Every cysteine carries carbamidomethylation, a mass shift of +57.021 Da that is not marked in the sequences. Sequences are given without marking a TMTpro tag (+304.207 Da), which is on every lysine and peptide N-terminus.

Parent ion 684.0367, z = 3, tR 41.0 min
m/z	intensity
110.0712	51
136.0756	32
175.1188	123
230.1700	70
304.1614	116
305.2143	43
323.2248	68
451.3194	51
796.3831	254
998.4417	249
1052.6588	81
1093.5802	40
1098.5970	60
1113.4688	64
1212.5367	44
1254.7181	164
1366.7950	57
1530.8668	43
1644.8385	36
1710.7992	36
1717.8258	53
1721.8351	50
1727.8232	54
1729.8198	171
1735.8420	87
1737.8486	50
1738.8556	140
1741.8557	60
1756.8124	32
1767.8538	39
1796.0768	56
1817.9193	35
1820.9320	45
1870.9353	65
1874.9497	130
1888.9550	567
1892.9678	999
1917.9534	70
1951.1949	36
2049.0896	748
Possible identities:
  TKVDSDLYSEER - firm
Modifications: only the fixed ones; Chemical formula: C76[13C]14H146N18[15N]4O31; Precursor error: +0.4 ppm; Share of listed intensity explained: 24%; Protein: Interferon gamma inducible protein, isoform CRA_a (Ifi47, A6HDU9); Position in protein: 200-211; Organism: Rattus norvegicus
Fragment assignments: 175.1188 y_1 | 304.1614 y_2 | 796.3831 y_6 | 998.4417 y_8 | 1113.4688 y_9 | 1212.5367 y_10 | 1644.8385 y_11 | 1052.6588 b_4 | 1254.7181 b_6 | 1530.8668 b_8 | 136.0756 immonium Y | 305.2143 tag ion

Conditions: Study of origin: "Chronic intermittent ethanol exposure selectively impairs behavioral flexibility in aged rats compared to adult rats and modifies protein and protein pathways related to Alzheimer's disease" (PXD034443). Taxon: Rattus norvegicus. The proteins underwent trypsin digestion. Tandem mass spectra were obtained on Q Exactive HF.